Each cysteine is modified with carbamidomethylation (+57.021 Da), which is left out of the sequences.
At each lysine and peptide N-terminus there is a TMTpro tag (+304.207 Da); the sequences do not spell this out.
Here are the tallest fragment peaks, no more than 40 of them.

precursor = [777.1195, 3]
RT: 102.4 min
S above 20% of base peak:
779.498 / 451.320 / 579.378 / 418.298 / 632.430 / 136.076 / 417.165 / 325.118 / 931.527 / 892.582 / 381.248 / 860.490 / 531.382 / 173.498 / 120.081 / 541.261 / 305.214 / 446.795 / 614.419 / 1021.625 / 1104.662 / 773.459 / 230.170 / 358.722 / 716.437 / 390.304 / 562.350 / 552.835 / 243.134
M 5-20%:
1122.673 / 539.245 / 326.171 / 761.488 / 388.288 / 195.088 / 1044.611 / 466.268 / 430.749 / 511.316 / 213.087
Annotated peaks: 120.081 -> immonium F, 136.076 -> immonium Y, 195.088 -> int. GH, 243.134 -> int. LE, 305.214 -> tag ion, 358.722 -> y3 2+, 390.304 -> a1, 418.298 -> b1, 430.749 -> y5 2+, 451.320 -> y1, 466.268 -> y6 2+, 531.382 -> b2, 562.350 -> y2-NH3, 579.378 -> y2, 614.419 -> b3-H2O, 632.430 -> b3, 716.437 -> y3, 761.488 -> b4-H2O, 773.459 -> y4, 779.498 -> b4, 860.490 -> y5, 892.582 -> b5, 931.527 -> y6, 1021.625 -> b6, 1044.611 -> y7, 1104.662 -> b7-H2O, 1122.673 -> b7
Sequence: ILTFLETYLASGHQK [almost certain]
Modified residues: only the fixed ones | Theoretical neutral mass: 2328.3339 Da | Intensity explained: 73% | Cleavages seen: 14 of 14 | Protein match: T-complex 11 like 1 (Tcp11l1, A0A8I5ZPS2)

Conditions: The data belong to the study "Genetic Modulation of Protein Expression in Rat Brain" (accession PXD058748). Organism(s): Rattus norvegicus. Experimental condition: material: whole brain. Digestion enzyme: trypsin. Spectra were recorded on Orbitrap Fusion using HCD fragmentation.